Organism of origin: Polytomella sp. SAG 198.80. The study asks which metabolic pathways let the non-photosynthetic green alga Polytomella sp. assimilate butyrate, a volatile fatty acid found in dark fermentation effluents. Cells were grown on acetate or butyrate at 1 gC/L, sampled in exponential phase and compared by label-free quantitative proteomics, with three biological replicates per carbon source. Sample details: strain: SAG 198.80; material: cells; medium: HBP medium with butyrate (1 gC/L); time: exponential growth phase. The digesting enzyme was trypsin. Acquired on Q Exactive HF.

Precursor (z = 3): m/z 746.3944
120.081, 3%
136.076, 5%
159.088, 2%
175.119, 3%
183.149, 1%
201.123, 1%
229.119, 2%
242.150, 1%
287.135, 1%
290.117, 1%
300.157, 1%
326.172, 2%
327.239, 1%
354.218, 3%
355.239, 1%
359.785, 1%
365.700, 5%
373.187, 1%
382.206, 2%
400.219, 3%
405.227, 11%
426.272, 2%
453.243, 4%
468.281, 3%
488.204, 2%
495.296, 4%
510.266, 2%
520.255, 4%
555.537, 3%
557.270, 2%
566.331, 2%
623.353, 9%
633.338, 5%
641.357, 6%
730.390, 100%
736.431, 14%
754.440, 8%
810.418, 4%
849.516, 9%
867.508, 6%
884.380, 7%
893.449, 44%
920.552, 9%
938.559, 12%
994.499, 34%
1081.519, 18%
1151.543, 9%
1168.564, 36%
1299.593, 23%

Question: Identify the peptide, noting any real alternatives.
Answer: LGTGAIAGIIAMSSTYPLDMVR
Estimated probability: 99%

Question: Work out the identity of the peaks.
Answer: imm. Y 136.076, y1+ 175.119, LD-CO internal 201.123, LD internal 229.119, GAI internal 242.150, GTGA internal 287.135, AMS internal 290.117, PLD internal 326.172, y6++ 365.700, b5-H2O+ 382.206, b5+ 400.219, y3+ 405.227, b6-H2O+ 495.296, y4+ 520.255, b7-H2O+ 566.331, b8-H2O+ 623.353, y5+ 633.338, b8+ 641.357, y6+ 730.390, b9-H2O+ 736.431, b9+ 754.440, b10-H2O+ 849.516, y7+ 893.449, b11-H2O+ 920.552, b11+ 938.559, y8+ 994.499, y9+ 1081.519, y10-NH3+ 1151.543, y10+ 1168.564, y11+ 1299.593

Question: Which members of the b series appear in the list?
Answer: b5, b8, b9 and b11.